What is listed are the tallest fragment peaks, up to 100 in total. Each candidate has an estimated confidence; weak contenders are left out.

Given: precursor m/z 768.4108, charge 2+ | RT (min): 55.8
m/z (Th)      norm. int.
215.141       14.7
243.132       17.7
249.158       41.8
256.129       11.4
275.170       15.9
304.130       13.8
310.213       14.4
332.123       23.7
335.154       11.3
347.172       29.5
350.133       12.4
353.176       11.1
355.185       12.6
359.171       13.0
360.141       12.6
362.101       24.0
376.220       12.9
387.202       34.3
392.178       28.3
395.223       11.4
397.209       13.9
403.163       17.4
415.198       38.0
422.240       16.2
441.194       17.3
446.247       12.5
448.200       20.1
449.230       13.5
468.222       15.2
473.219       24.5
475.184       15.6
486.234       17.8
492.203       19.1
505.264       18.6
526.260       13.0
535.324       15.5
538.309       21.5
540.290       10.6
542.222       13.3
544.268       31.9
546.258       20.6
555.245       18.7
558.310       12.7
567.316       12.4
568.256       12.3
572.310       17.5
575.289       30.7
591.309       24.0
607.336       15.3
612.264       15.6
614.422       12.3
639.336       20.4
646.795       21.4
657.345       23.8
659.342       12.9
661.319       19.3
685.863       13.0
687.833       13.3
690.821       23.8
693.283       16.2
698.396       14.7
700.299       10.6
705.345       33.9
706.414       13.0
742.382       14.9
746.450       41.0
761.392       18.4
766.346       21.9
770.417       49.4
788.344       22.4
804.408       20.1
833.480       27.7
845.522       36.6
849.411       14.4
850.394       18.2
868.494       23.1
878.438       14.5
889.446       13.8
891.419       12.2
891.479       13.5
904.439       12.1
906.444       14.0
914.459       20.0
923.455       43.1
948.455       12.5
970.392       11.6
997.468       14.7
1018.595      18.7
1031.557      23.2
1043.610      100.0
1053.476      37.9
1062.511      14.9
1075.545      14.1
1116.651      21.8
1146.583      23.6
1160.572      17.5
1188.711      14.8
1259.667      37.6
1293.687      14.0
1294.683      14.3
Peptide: IYLDYVAYLFQK
Confidence in the match: 90%
Chemical formula: C77H110N14O19; Theoretical neutral mass: 1534.8072 Da; Precursor mass error: -0.1 ppm; Backbone bonds with an ion: 7 of 11; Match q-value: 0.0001; Measured neutral mass: 1534.807 Da; Order not fixed by the main ion series: I1-Y2, V6-Y8, Q11-K12
Ion assignments: 249.158 a2, 275.170 y2, 422.240 y3, 505.264 b4, 535.324 y4, 868.494 y7, 1031.557 y8, 1146.583 y9, 1259.667 y10

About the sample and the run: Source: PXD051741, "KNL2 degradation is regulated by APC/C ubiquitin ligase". Organism of origin: Arabidopsis thaliana. Experimental condition: extract: IgG bead affinity purification, in-gel tryptic digest. The proteins had been digested by trypsin. Instrument | maXis.